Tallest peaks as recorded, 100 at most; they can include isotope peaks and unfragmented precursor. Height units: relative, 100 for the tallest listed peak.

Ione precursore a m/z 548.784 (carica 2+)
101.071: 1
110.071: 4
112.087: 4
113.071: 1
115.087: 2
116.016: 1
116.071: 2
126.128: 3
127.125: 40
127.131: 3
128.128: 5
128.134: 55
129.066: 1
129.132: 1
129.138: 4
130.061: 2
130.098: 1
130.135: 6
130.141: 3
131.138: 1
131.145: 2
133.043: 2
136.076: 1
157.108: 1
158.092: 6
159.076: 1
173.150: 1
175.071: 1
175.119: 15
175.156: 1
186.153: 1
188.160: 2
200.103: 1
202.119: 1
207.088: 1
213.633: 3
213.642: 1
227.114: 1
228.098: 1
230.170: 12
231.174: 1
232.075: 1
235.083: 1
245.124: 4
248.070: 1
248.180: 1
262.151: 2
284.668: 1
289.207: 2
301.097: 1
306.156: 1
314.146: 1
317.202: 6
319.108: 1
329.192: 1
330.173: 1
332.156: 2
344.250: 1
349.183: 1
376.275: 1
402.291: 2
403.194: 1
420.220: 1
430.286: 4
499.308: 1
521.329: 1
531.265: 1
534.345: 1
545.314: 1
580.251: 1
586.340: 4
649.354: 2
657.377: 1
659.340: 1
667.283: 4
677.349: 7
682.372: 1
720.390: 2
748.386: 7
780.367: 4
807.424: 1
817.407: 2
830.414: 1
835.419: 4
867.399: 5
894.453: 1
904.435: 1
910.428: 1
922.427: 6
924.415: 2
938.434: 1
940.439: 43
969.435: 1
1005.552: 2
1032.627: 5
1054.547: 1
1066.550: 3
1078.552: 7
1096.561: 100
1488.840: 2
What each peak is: 175.12 y1; 262.15 y2; 349.18 y3; 420.22 y4; 580.25 y5; 667.28 y6; 780.37 y7; 317.20 b1; 430.29 b2; 677.35 b4; 748.39 b5; 835.42 b6; 157.11 y1-H2O; 158.09 y1-NH3; 245.12 y2-NH3; 332.16 y3-NH3; 403.19 y4-NH3; 499.31 b3-H2O; 659.34 b4-H2O; 817.41 b6-H2O; 904.44 b7-H2O; 289.21 a1; 402.29 a2; 649.35 a4; 720.39 a5; 807.42 a6; 1096.56 precursor; 301.10 int SC[Carbamidomethyl]A-H2O; 319.11 int SC[Carbamidomethyl]A; 112.09 immonium R-NH3; 133.04 immonium C(cam); 230.17 tag ion; 126.13 reporter; 127.13 reporter; 127.13 reporter; 128.13 reporter; 128.13 reporter; 129.13 reporter; 129.14 reporter; 130.14 reporter; 130.14 reporter; 131.14 reporter; 131.15 reporter; 231.17 tag ion iso1
Possible peptides:
  [TMT6plex]-SLSC[Carbamidomethyl]ASSR (0.99)
PTMs: a TMT 6/10/11-plex tag on the N-terminus and carbamidomethylation on C4
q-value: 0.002
Protein match: Dystrobrevin alpha (DTNA, Q9Y4J8)
Protein's organism: Homo sapiens
Measured neutral mass: 1095.553 Da

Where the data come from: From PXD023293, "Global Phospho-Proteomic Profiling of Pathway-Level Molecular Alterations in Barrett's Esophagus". Species sampled: Homo sapiens. Conditions of this sample: material: esophageal biopsy; multiplexed: Barrett's esophagus, paired adjacent normal and non-Barrett's control biopsies. Proteolytic enzyme: trypsin. Instrument used: Q Exactive HF-X. Fragment m/z values are singly charged equivalents where a charge could be assigned, and as recorded otherwise.